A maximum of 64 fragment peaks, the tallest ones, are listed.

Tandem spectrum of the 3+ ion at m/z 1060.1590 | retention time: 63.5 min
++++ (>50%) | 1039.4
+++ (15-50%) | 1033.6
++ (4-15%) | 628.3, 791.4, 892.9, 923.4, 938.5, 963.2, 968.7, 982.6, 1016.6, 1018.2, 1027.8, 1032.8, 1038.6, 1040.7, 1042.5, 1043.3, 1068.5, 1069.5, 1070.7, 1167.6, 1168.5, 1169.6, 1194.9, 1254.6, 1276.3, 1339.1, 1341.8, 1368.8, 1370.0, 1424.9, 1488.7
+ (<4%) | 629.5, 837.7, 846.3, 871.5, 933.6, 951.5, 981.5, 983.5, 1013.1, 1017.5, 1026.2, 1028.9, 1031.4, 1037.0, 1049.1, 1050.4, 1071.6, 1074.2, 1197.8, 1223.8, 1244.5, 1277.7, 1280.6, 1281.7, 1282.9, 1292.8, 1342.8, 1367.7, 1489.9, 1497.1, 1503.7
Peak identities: y6 628.3, y6 13C 629.5, y7 791.4, y24+++ 892.9, y8 938.5, y9 1039.4, y12 1254.6, b10 1292.8, y13 1341.8, y13 13C 1342.8, y14 1488.7, y14 13C 1489.9
Peptide call: C[+57.0215]DIDIRKDLYANNVM[+15.9949]SGGTTM[+15.9949]YPGIADR (prob. 0.90)
Modified residues: carbamidomethylation on C1, oxidation on M15 and oxidation on M21; Chemical formula: C132H212N38O47S3; Monoisotopic mass: 3177.4529 Da; Mass error: +0.7 ppm; Backbone bonds with an ion: 9 of 27; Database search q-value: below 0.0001; Source protein: Actin, alpha skeletal muscle (Acta1, P68134); Protein's organism: Mus musculus

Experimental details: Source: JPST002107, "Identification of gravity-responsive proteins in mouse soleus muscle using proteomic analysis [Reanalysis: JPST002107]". Sample source (organism): Mus musculus. The sample: strain: C57BL/6J; material: soleus muscle; treatment: hindlimb unloading. Digestion of the proteins employed trypsin. Source instrument: LTQ Orbitrap Elite. Low-resolution MS/MS; allow 0.5 m/z on fragment masses.